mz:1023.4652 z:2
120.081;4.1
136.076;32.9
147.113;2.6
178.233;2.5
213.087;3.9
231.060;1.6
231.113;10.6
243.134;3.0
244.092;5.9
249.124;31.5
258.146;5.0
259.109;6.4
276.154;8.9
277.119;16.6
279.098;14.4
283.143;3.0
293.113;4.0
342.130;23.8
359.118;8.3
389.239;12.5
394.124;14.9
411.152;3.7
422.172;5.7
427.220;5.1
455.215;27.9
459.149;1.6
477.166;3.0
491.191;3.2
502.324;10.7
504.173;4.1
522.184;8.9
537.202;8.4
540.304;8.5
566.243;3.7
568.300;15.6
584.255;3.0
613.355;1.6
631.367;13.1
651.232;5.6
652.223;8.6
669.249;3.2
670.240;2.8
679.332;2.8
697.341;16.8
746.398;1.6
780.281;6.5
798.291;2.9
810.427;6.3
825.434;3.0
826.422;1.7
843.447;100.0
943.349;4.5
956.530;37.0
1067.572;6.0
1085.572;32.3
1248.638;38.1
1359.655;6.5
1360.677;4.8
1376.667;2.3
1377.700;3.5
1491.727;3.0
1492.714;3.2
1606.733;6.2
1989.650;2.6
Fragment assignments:
147.113	y1 +K
276.154	y2 +E
389.239	y3 +L
502.324	y4 +L
631.367	y5 +E
746.398	y6 +D
843.447	y7 +P
956.530	y8 +L
1085.572	y9 +E
1248.638	y10 +Y
1491.727	y12 +DQ
1606.733	y13 +D
277.119	b2 +EF
670.240	b5 +YDD
798.291	b6 +Q
258.146	y2-H2O
613.355	y5-H2O
825.434	y7-H2O
826.422	y7-NH3
1067.572	y9-H2O
1359.655	y11-NH3
259.109	b2-H2O
422.172	b3-H2O
537.202	b4-H2O
652.223	b5-H2O
780.281	b6-H2O
943.349	b7-H2O
249.124	a2
213.087	PD internal
231.060	DD internal
243.134	EL internal
244.092	DQ internal
279.098	YD internal
293.113	YE internal
342.130	PDE internal
359.118	DDQ internal
394.124	YDD internal
455.215	ELPD internal
522.184	YDDQ internal
568.300	PDELL internal
697.341	PDELLE internal
120.081	Imm-F
136.076	Imm-Y
ID: EFYDDQYELPDELLEK (99%)
Formula: C93H132N18O34
Precursor mass error: +0.3 ppm
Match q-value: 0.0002
Protein match: Uncharacterized protein LOC113504943 isoform X1 (LOC113504943, A0A7E5WRJ9)
Organism: Trichoplusia ni
Order taken from the database: E1-F2

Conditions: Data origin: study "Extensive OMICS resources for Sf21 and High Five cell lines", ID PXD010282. Organisms in this study: Spodoptera frugiperda and Trichoplusia ni. Conditions of this sample: strain: High Five; material: cells; extract: tryptic peptides, high pH reversed-phase prefractionated; method: MaxQuant Andromeda peak list, HCD FTMS. Enzyme used for proteolysis: trypsin. Peaks come from MaxQuant's processed lists, in which most multiply charged fragments are given as 1+.